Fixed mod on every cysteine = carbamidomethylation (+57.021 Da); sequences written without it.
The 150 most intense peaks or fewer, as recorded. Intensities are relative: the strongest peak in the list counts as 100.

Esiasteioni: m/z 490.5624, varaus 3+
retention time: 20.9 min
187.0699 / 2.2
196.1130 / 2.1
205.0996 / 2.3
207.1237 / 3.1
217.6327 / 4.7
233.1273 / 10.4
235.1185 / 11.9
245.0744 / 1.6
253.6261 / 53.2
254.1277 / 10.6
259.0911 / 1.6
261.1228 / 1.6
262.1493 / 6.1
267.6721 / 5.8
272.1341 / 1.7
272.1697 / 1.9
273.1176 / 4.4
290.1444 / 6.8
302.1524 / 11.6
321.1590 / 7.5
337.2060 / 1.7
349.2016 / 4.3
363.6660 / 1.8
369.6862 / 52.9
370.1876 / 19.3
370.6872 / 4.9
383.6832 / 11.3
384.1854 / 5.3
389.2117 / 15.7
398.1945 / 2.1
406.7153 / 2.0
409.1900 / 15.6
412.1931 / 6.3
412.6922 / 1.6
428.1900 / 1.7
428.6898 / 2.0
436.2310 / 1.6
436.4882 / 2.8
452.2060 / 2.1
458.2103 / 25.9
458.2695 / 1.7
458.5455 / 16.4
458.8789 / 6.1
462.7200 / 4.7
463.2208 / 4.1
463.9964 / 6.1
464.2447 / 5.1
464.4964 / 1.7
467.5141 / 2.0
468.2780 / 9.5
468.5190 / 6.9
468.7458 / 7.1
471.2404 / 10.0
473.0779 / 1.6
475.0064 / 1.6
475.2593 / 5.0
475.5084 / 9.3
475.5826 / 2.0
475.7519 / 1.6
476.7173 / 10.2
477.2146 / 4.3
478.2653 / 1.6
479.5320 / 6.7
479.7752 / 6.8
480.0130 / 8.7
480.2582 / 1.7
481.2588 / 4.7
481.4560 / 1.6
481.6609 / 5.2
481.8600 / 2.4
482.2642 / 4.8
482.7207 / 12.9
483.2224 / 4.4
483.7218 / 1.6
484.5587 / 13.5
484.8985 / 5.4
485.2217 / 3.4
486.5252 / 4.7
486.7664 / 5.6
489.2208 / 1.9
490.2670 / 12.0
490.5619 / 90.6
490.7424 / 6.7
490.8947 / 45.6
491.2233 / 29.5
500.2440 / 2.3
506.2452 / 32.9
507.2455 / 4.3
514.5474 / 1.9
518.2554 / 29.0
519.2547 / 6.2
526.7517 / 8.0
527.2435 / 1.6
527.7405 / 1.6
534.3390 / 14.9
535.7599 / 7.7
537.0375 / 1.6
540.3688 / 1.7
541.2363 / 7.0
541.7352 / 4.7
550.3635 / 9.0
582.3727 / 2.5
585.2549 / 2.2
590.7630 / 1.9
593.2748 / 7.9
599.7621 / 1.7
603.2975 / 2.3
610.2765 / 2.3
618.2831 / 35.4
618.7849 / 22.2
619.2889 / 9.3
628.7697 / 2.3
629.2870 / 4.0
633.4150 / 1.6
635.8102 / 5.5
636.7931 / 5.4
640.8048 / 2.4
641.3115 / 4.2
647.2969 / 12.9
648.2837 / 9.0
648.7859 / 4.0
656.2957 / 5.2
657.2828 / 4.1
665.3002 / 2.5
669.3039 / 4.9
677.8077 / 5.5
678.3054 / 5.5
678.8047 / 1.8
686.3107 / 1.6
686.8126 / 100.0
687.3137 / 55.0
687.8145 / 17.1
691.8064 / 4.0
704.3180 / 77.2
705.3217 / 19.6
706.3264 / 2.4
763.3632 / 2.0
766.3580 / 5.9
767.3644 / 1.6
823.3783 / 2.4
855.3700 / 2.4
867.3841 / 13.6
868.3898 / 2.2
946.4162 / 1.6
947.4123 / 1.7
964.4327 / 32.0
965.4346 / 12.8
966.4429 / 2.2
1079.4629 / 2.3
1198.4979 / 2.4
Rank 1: PHRDPYGEEVDR
Estimated probability: 99%
Alternative assignments: nothing close
Modified residues: none | Bond coverage: 11 of 11 | Source protein: Protein transport protein Sec16A (SEC16A, O15027) | Protein positions: 1334-1345 | Organism: Homo sapiens | Measured neutral mass: 1468.665 Da | Order taken from the database: none
Ions assigned:
GE internal: 187.07
b3++: 196.11
a2: 207.12
PY-CO internal: 233.13
b2: 235.12
b4++: 253.63
b4++ 13C: 254.13
EE internal: 259.09
PY internal: 261.12
y2-H2O: 272.13
y2-NH3: 273.12
y2: 290.14
b5++: 302.15
b6++: 383.68
b6++ 13C: 384.19
y3: 389.21
HRD internal: 409.19
b7++: 412.19
b7++ 13C: 412.69
y11+++: 458.21
y11+++ 13C: 458.55
y11+++ 13C2: 458.88
b8++: 476.72
b8++ 13C: 477.21
y8++: 482.72
y8++ 13C: 483.22
y8++ 13C2: 483.72
parent-H2O+++: 484.56
parent+++: 490.56
parent+++ 13C: 490.89
y4-H2O: 500.24
b4: 506.25
b4 13C: 507.25
y4: 518.26
y4 13C: 519.25
b9++: 541.24
b9++ 13C: 541.74
b5: 603.30
y10++: 618.28
y10++ 13C: 618.78
y10++ 13C2: 619.29
y5-H2O: 629.29
y5: 647.30
b11++: 648.28
b11++ 13C: 648.79
y11-H2O++: 677.81
y11-NH3++: 678.31
y11-NH3++ 13C: 678.80
y6-H2O: 686.31
y11++: 686.81
y11++ 13C: 687.31
y11++ 13C2: 687.81
y6: 704.32
y6 13C: 705.32
y6 13C2: 706.33
b6: 766.36
b6 13C: 767.36
b7: 823.38
y7: 867.38
y7 13C: 868.39
y8-H2O: 946.42
y8-NH3: 947.41
y8: 964.43
y8 13C: 965.43
y8 13C2: 966.44
y9: 1079.46

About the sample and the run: The sample is from Homo sapiens. Recorded for this sample: strain: BT-474; material: cultured breast cancer cells; extract: full proteome, hydrophilic strong anion exchange fractionation; fraction: 24. Dissociation method: HCD.